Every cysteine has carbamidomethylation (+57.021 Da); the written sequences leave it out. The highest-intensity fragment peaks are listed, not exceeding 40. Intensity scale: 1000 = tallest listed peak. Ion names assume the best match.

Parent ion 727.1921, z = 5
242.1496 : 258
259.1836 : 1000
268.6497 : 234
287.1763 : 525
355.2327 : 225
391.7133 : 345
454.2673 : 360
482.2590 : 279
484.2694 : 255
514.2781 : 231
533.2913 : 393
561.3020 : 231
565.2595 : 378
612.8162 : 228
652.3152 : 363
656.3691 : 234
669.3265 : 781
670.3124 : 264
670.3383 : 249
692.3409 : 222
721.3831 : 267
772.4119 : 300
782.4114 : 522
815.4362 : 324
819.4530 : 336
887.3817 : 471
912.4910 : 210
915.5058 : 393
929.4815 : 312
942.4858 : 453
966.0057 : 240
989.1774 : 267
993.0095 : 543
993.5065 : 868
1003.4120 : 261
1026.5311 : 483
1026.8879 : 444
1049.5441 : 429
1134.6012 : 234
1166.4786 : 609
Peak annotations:
y16++ 13C: 993.5065
y5: 669.3265
y16++: 993.0095
y6: 782.4114
y27+++: 1026.5311
y15++: 942.4858
b29+++: 1026.8879
y17++: 1049.5441
b11++: 533.2913
y5-NH3: 652.3152
internal LDKP: 454.2673
y6++: 391.7133
y7: 929.4815
internal LAG: 242.1496
y4-H2O++: 268.6497
y19++: 1134.6012
internal LAGL: 355.2327
Candidate: ITSGPVLDKPGDLAGLLTNLDERDVLFIDEIHR [90%]
Formula: C161H263N43O52
Calculated monoisotopic mass: 3630.9257 Da
Precursor mass error: -0.4 ppm
Cleavages seen: 10 of 32
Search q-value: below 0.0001
Observed mass: 3630.924 Da
Order taken from the database: I1-V6, L7-G11, D12-A14, G15-L16, N19-L26, E30-R33

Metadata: The specimen is from Flavobacterium sp. F52. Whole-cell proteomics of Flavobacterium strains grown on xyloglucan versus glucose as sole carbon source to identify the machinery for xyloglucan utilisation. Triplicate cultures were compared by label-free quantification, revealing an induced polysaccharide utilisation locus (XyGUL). The sample: strain: DSM2064 (UW101); material: whole cells; medium: minimal A medium with glucose. Proteins were digested with trypsin. Instrument = Orbitrap Fusion.